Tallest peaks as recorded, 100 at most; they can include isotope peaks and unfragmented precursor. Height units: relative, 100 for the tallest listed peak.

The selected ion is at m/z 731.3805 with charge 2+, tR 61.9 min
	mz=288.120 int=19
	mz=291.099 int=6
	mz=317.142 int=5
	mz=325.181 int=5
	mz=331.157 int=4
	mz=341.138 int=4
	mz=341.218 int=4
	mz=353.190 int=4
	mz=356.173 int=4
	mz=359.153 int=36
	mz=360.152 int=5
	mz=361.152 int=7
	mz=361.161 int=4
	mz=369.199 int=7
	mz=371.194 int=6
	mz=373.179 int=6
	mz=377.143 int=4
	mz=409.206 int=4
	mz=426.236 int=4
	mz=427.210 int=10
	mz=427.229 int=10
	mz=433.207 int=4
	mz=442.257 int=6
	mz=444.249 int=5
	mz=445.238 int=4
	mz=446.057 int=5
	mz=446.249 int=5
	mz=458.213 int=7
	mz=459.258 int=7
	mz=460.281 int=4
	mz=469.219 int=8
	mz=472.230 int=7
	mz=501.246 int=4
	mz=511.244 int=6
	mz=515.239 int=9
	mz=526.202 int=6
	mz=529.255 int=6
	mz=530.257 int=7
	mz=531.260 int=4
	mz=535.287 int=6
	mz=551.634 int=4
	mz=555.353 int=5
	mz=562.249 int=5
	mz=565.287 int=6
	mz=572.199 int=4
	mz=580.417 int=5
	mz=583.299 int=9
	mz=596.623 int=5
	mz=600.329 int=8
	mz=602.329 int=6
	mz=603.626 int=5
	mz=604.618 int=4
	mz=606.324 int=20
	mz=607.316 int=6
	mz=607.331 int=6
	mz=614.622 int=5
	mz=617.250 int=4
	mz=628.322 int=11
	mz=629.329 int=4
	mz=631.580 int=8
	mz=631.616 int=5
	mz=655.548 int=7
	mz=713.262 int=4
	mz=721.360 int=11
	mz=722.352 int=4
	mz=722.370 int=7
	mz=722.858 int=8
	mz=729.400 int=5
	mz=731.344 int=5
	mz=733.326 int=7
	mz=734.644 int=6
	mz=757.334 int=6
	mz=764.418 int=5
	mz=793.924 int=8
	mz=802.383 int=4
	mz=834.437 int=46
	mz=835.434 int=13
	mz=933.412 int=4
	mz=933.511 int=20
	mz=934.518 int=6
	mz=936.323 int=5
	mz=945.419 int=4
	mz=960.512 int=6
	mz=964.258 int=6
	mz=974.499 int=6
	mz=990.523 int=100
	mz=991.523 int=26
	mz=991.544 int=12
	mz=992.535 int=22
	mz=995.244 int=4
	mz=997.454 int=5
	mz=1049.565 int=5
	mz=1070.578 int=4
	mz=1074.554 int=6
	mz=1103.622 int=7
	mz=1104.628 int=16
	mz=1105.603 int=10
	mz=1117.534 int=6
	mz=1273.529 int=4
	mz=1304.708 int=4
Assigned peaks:
y4: 459.26
y5 +F: 606.32
y6 +D: 721.36
y7 +L: 834.44
y8 +V: 933.51
y9 +G: 990.52
y10 +L: 1103.62
b3 +TGE: 288.12
b4 +A: 359.15
b5 +L: 472.23
b6 +G: 529.26
b7 +V: 628.32
b11: 1117.53
y7-NH3 2+: 409.21
b4-H2O: 341.14
b6-H2O: 511.24
a4: 331.16
a7: 600.33
parent-NH3 2+: 722.86
internal DFN: 377.14
y5 isotope: 607.33
b7 isotope: 629.33
y7 isotope: 835.43
y8 isotope: 934.52
y9 isotope: 991.52
y9 2nd isotope: 992.54
Call: TGEALGVLDFNIGR (confidence 99%)
Modifications: none; Molecular formula: C64H104N18O21; Explained intensity: 49%; Bonds covered: 9 of 13; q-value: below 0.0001; Observed mass: 1460.746 Da; Order not fixed by the main ion series: T1-E3, I12-R14

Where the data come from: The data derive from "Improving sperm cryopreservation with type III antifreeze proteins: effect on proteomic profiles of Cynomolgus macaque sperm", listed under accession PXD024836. Recorded for this sample: organism: Macaca fascicularis; material: sperm. The protease here was trypsin. Mass spectrometer: timsTOF Pro.